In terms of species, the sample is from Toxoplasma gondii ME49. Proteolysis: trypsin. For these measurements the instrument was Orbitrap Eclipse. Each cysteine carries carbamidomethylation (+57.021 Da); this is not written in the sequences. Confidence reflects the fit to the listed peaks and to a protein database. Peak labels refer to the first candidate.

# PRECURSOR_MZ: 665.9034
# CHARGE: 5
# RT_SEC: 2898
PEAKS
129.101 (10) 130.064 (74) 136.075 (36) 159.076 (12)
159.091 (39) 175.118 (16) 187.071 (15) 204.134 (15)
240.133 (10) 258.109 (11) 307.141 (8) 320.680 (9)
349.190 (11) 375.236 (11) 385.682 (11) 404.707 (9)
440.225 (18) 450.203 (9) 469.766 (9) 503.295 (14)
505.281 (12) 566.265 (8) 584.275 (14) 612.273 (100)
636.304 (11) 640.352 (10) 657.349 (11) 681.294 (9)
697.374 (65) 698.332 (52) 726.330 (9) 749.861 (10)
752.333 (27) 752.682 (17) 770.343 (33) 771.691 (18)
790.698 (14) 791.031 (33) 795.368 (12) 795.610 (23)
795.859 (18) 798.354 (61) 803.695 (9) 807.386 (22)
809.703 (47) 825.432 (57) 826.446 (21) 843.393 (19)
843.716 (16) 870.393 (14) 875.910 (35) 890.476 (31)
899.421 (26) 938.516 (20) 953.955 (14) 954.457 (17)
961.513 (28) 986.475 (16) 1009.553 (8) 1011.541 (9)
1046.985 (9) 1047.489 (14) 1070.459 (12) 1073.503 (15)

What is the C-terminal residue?
It is arginine (R).

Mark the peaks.
612.273: b_6
697.374: y_6
798.354: b_7
825.432: y_7
698.332: y_20+++
809.703: y_24+++
159.091: Imm-W
136.075: Imm-Y
875.910: y_16++
791.031: y_23+++ iso1
807.386: y_15++
938.516: y_8
843.393: y_25+++
771.691: y_22+++
440.225: b_4
954.457: y_18++ iso1
752.682: y_21+++
175.118: y_1
187.071: AD internal
790.698: y_23+++
1047.489: y_20++ iso1
584.275: y_16+++
503.295: y_4
953.955: y_18++
159.076: TG internal
505.281: y_9++
1070.459: b_11
375.236: y_3
349.190: y_6++
636.304: y_18+++
640.352: y_5
749.861: y_14++
320.680: y_5++
469.766: y_8++
1046.985: y_20++
404.707: y_7-NH3++
450.203: b_8++
1009.553: y_9

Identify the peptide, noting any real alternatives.
  RPADGDWTGGGYGEGVHDSEGSEALQGHQSLR (confidence 99%)

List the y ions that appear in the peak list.
y1, y3, y4, y5, y6, y7, y8, y9, y14, y15, y16, y18, y20, y21, y22, y23, y24 and y25.

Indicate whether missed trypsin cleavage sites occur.
Missed sites: 0.

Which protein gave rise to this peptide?
GYF domain-containing protein (TGME49_298610, A0A125YK80), residues 405 to 436.

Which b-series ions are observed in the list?
b4, b6, b7, b8 and b11.